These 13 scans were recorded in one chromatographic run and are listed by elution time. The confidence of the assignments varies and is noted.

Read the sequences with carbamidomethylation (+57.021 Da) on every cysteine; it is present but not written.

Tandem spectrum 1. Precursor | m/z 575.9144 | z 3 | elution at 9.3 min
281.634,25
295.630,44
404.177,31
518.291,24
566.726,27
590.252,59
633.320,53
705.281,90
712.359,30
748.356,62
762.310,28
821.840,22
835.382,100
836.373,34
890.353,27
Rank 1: RCSWDGQSDDATQAK picked at isotope +1 [99%]
Calculated mass: 1723.7220 Da
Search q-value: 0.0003
Protein's organism: Myxococcus xanthus
Residues the ladder does not order: R1-S3, A11-K15
Fragment matches: 295.63 [b4++], 404.18 [b3], 518.29 [y5], 590.25 [b4], 633.32 [y6], 705.28 [b5], 748.36 [y7], 762.31 [b6], 835.38 [y8], 890.35 [b7]

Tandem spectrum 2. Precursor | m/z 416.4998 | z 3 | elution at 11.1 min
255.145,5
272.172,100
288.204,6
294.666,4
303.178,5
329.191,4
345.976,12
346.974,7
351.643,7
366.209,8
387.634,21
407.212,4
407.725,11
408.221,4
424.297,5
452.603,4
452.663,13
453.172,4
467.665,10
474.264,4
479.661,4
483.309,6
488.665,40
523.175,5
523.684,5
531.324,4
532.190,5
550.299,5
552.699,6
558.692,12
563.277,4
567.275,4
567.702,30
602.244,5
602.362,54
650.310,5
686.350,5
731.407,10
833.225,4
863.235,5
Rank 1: IAEYGSDSDPR with a calcium ion in place of two protons (+37.947 Da) (unlocalised) [40%]
Fragment matches: 255.15 [y2-NH3], 272.17 [y2], 467.67 [y8++], 523.18 [y9-H2O++], 532.19 [y9++], 558.69 [y10-H2O++], 567.70 [y10++]

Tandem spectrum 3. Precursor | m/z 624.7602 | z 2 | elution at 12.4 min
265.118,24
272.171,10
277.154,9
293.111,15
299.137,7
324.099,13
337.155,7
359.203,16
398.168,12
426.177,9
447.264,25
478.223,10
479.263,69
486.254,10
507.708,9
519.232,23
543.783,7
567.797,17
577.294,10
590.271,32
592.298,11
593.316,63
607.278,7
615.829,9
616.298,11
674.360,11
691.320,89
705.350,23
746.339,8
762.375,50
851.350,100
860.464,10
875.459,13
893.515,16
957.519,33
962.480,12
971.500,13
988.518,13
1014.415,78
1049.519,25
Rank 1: AYYCTACSPR [99%]
Calculated mass: 1247.5063 Da
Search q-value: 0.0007
Protein's organism: Myxococcus xanthus
Specificity: one end was not made by the enzyme
Residues the ladder does not order: A1-Y2, P9-R10
Fragment matches: 272.17 [y2], 324.10 [internal YC], 337.16 [y6-H2O++], 359.20 [y3], 398.17 [b3], 426.18 [y7++], 507.71 [y8++], 519.23 [y4], 590.27 [y5], 691.32 [y6], 851.35 [y7], 1014.42 [y8]

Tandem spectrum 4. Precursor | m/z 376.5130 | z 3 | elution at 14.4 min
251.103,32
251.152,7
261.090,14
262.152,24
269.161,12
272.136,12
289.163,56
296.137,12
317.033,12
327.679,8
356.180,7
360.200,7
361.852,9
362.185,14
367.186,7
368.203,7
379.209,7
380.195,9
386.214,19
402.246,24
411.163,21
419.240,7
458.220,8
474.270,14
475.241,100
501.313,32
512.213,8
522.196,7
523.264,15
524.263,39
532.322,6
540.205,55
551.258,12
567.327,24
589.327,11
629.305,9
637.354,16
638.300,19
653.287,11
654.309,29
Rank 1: SHADEIWNR [99%]
Calculated mass: 1126.5156 Da
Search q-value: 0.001
Protein's organism: Myxococcus xanthus
Specificity: one end was not made by the enzyme
Residues the ladder does not order: S1-A3, N8-R9
Fragment matches: 272.14 [y2-NH3], 289.16 [y2], 296.14 [b3], 411.16 [b4], 458.22 [y3-NH3], 475.24 [y3], 512.21 [a5], 522.20 [b5-H2O], 540.21 [b5], 653.29 [b6]

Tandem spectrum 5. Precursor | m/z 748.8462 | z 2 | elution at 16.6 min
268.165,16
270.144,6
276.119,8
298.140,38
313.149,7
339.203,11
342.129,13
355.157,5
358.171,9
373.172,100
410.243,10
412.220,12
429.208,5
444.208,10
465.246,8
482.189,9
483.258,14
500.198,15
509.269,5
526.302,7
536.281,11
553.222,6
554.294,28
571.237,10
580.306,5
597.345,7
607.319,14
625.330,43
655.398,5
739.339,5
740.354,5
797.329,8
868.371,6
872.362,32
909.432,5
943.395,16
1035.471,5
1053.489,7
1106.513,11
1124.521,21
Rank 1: SGAPVAAAPDESAPAEG [99%]
Calculated mass: 1495.6791 Da
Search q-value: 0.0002
Protein's organism: Myxococcus xanthus
Specificity: one end was not made by the enzyme
Residues the ladder does not order: S1-P4, P9-S12, A15-G17
Fragment matches: 268.17 [internal APV], 276.12 [y3], 298.14 [internal PAE], 313.15 [b4], 339.20 [internal APVA], 342.13 [internal PDE], 355.16 [y4-H2O], 373.17 [y4], 410.24 [internal PVAAA], 412.22 [b5], 444.21 [y5], 465.25 [b6-H2O], 483.26 [b6], 500.20 [internal PDESA], 526.30 [a7], 536.28 [b7-H2O], 554.29 [b7], 607.32 [b8-H2O], 625.33 [b8], 872.36 [y9], 943.40 [y10], 1035.47 [b12-H2O], 1053.49 [b12], 1106.51 [b13-H2O], 1124.52 [b13]

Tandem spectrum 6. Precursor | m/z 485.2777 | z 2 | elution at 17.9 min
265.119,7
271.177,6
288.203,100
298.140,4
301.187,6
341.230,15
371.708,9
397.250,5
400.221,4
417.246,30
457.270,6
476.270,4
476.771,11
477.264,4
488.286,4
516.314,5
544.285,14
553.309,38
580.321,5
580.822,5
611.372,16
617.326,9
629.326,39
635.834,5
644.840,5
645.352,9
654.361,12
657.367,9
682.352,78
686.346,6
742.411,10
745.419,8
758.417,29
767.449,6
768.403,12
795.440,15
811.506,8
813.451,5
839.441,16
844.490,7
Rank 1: IARPDEIR [95%]
Calculated mass: 968.5403 Da
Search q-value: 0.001
Protein's organism: Myxococcus xanthus
Specificity: one end was not made by the enzyme
Residues the ladder does not order: I1-R3, P4-D5
Fragment matches: 271.18 [y2-NH3], 288.20 [y2], 341.23 [b3], 400.22 [y3-NH3], 417.25 [y3], 476.27 [precursor-H2O++], 553.31 [b5], 629.33 [y5], 654.36 [a6], 682.35 [b6], 768.40 [y6-NH3], 795.44 [b7], 839.44 [y7-NH3]

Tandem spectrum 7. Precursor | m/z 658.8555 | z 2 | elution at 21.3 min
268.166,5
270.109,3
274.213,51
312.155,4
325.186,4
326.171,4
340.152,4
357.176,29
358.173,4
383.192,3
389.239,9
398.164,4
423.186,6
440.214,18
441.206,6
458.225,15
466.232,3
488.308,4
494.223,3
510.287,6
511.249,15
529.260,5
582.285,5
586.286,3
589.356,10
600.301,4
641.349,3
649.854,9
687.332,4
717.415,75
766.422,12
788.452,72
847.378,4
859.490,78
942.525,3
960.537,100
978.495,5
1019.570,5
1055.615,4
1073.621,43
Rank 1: none found

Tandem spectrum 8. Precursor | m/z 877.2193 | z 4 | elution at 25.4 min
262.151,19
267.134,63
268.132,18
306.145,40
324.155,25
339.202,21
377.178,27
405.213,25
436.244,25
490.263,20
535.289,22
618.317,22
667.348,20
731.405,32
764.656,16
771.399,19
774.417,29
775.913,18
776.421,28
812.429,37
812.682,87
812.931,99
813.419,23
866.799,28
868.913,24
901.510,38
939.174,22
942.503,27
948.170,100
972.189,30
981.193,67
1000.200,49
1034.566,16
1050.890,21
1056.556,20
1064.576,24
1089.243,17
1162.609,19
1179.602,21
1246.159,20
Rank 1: VAAPPPAATPAAPAPAAEKPVEKPGHQVTSPFVGTF [60%]
Fragment matches: 267.13 [y2], 306.15 [y3-H2O], 324.16 [y3], 339.20 [b4], 405.21 [y4-H2O], 535.29 [internal PPPAAT], 667.35 [y6], 1056.56 [y32+++], 1246.16 [y24++]

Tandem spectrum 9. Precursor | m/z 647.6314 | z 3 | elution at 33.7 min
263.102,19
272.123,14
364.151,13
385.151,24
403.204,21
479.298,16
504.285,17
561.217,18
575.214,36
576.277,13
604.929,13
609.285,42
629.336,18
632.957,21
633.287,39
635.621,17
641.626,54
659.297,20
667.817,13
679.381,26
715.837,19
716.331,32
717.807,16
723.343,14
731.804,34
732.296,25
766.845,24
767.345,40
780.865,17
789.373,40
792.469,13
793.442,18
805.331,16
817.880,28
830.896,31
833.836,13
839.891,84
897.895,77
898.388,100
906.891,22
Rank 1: DFTFICPTEIAEFGKK plus a calcium ion in place of two protons (+37.947 Da), site not determined [90%]
Protein's organism: Myxococcus xanthus
Fragment matches: 263.10 [b2], 364.15 [b3], 479.30 [y4], 609.29 [y15+++], 641.63 [precursor-H2O+++], 659.30 [y11++], 679.38 [y6], 715.84 [y12++], 780.87 [y13-NH3++], 789.37 [y13++], 792.47 [y7], 830.90 [y14-H2O++], 839.89 [y14++], 897.90 [b15++]

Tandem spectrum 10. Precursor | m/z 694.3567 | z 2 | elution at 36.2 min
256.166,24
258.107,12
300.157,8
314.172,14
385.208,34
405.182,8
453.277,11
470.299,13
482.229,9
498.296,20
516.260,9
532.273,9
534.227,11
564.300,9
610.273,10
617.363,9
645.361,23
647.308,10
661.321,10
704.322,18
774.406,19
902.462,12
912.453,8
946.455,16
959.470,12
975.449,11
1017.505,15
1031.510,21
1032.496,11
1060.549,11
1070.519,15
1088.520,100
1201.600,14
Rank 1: AALELFEQEGLAP [99%]
Calculated mass: 1386.7031 Da
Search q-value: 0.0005
Protein's organism: Escherichia coli
Specificity: one end was not made by the enzyme
Residues the ladder does not order: A1-L3, A12-P13
Fragment matches: 256.17 [b3], 258.11 [internal EQ], 300.16 [internal EGL], 314.17 [internal ALE], 385.21 [b4], 470.30 [a5], 498.30 [b5], 617.36 [a6], 645.36 [b6], 774.41 [b7], 902.46 [b8], 1031.51 [b9], 1070.52 [b10-H2O], 1088.52 [b10], 1201.60 [b11]

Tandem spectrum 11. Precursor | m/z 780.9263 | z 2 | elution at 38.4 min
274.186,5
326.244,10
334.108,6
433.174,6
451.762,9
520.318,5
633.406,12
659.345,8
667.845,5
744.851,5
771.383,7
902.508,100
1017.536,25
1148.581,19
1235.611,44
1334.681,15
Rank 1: LLVSMDPGDLFVVR [99%]
Calculated mass: 1559.8382 Da
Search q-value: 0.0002
Protein's organism: Myxococcus xanthus
Specificity: one end was not made by the enzyme
Residues the ladder does not order: P7-D9, F11-V12, V13-R14
Fragment matches: 274.19 [y2], 326.24 [b3], 334.11 [internal SMD], 433.17 [internal VSMD], 451.76 [y8++], 520.32 [y4], 633.41 [y5], 659.35 [b6], 667.85 [y12++], 902.51 [y8], 1017.54 [y9], 1148.58 [y10], 1235.61 [y11], 1334.68 [y12]

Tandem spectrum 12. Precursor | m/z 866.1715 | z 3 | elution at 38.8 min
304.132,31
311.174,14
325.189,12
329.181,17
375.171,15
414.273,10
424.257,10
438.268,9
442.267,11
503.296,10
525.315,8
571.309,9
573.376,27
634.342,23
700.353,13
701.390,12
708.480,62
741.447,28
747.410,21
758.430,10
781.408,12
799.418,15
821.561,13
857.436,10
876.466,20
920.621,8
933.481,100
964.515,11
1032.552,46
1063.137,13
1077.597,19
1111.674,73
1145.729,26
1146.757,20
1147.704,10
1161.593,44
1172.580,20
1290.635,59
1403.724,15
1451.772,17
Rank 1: TAMAPPGLINKEDIPQVLPILPLR [90%]
Calculated mass: 2595.4822 Da
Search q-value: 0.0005
Specificity: one end was not made by the enzyme
Residues the ladder does not order: T1-M3, P6-I14, P15-Q16, P19-R24
Fragment matches: 304.13 [b3], 325.19 [internal PQV], 375.17 [b4], 438.27 [internal IPQV], 573.38 [y10++], 708.48 [y6], 821.56 [y7], 920.62 [y8], 1063.14 [y19++], 1077.60 [b11-NH3], 1111.67 [y20++], 1145.73 [y10], 1451.77 [b14]

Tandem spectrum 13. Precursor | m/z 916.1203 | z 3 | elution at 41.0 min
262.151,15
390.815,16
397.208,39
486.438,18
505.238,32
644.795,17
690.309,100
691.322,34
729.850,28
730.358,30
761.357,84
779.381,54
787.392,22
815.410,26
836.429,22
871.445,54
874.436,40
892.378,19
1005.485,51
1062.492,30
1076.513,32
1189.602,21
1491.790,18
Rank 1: GIPQADHEDVPALDVLAMIAGQGDASR [90%]
Calculated mass: 2745.3392 Da
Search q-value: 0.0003
Protein's organism: Myxococcus xanthus
Specificity: one end was not made by the enzyme
Residues the ladder does not order: G1-V10, P11-D14, G21-Q22, G23-A25, S26-R27
Fragment matches: 262.15 [y2], 397.21 [internal PALD], 505.24 [y5], 690.31 [y7], 729.85 [b14++], 761.36 [y8], 779.38 [b15++], 871.45 [b17++], 874.44 [y9], 1005.49 [y10], 1062.49 [b10], 1076.51 [y11], 1189.60 [y12]

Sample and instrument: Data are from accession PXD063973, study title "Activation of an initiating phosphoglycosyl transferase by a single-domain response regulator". Sample: Myxococcus xanthus DK 1622. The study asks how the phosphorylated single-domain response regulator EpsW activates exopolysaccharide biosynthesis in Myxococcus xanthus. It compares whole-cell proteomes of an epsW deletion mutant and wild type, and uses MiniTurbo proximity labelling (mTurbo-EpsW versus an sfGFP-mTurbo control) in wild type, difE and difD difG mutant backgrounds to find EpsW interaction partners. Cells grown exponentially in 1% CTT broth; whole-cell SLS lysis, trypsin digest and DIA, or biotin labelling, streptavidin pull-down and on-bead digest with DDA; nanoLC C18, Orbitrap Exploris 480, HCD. The sample: strain: DK1622 background; material: cells. Digestion of the proteins employed trypsin. Fragmentation by HCD; spectra measured on Orbitrap Exploris 480.